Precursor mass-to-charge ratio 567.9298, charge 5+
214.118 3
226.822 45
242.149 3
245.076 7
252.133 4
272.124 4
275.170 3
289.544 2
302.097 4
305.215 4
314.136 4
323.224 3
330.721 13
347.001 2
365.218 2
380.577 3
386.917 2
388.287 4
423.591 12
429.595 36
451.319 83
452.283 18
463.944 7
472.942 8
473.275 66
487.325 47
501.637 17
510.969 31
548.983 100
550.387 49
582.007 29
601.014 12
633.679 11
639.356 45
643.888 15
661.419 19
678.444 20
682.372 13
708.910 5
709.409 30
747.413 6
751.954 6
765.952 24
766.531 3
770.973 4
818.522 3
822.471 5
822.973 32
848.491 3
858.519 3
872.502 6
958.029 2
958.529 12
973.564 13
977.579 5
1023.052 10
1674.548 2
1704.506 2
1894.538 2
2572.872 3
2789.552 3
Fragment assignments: 548.983 (b_9+++); 451.319 (y_1); 473.275 (b_7+++); 550.387 (y_2); 487.325 (b_3++); 639.356 (b_12+++); 429.595 (b_6+++); 822.973 (b_9++); 510.969 (b_8+++); 709.409 (b_7++); 582.007 (b_10+++); 765.952 (b_8++); 678.444 (y_3); 661.419 (y_3-NH3); 643.888 (b_6++); 682.372 (b_13+++); 958.529 (b_12++); 601.014 (b_11+++); 1023.052 (b_13++); 245.076 (int DE); 872.502 (b_10++); 272.124 (int VGD); 305.215 (cleaved tag); 314.136 (int PSE); 302.097 (int GDE); 214.118 (int NV); 242.149 (int IQ)
Top hit: [TMTpro]-VK[TMTpro]HPSEMLNVGDEIQVK[TMTpro]
P(correct): 99%
Mods: a TMTpro tag on the N-terminus, a TMTpro tag on K2 and a TMTpro tag on K17 | Theoretical neutral mass: 2834.6146 Da | Intensity explained: 76% | Cleavages seen: 12 of 16 | Protein's organism: Bdellovibrio bacteriovorus | Observed mass: 2834.613 Da | Stretches of unproven order: V1-H3, P4-E6

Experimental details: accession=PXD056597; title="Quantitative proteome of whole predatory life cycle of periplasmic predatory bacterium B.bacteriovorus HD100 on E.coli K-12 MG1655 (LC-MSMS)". This sample is of Bdellovibrio bacteriovorus HD100 origin. The protease here was trypsin. Recorded on Orbitrap Fusion Lumos.